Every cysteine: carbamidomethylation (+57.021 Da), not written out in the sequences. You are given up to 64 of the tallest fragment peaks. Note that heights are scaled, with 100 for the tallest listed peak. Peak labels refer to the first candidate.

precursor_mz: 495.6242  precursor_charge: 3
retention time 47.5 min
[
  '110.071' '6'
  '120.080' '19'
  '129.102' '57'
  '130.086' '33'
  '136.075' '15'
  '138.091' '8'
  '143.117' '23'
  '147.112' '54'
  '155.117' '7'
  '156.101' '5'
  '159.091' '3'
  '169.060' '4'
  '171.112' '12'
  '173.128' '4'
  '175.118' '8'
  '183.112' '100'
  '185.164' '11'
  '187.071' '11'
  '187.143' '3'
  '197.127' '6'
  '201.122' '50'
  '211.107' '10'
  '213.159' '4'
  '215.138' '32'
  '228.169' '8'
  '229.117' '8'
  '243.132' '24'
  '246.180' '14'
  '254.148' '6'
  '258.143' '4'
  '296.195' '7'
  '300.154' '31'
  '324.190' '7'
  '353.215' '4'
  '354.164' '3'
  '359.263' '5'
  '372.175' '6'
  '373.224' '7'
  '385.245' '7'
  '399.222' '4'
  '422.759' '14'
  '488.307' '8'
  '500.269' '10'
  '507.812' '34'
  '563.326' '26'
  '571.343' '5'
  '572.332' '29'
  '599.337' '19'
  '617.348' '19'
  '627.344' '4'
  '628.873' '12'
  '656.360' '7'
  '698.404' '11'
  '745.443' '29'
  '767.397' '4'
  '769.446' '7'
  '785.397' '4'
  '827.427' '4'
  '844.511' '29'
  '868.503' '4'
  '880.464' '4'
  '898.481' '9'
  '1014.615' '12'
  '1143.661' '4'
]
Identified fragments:
  147.112 y(1)
  246.180 y(2)
  359.263 y(3)
  488.307 y(4)
  617.348 y(5)
  745.443 y(6)
  373.224 y(6)^2
  844.511 y(7)
  422.759 y(7)^2
  1014.615 y(9)
  507.812 y(9)^2
  1143.661 y(10)
  572.332 y(10)^2
  628.873 y(11)^2
  229.117 b(2)
  868.503 b(8)
  129.102 y(1)-18
  130.086 y(1)-17
  228.169 y(2)-18
  599.337 y(5)-18
  563.326 y(10)-18^2
  211.107 b(2)-18
  324.190 b(3)-18
  201.122 a(2)
  143.117 GI-28 internal
  169.060 EG-18 internal
  171.112 GI internal
  185.164 VI-28 internal
  187.071 EG internal
  213.159 VI internal
  215.138 IE-28 internal
  243.132 IE internal
  258.143 KE internal
  300.154 IEG internal
  354.164 EEL-18 internal
  372.175 EEL internal
  399.222 VIEG internal
  500.269 KEEL internal
Best hit: EVIEGIVKEELVK
Chance of being right: 99%
Not ruled out: none close
Mods: none; Elemental formula: C67H117N15O22; Calculated monoisotopic mass: 1483.8498 Da; Measured neutral mass: 1483.851 Da

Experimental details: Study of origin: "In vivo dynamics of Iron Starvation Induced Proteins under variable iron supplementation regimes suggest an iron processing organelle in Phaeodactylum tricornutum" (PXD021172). The biological material was derived from Phaeodactylum tricornutum. Recorded for this sample: material: cells. Proteolytic enzyme: trypsin. Mass spectrometer: Q Exactive Plus.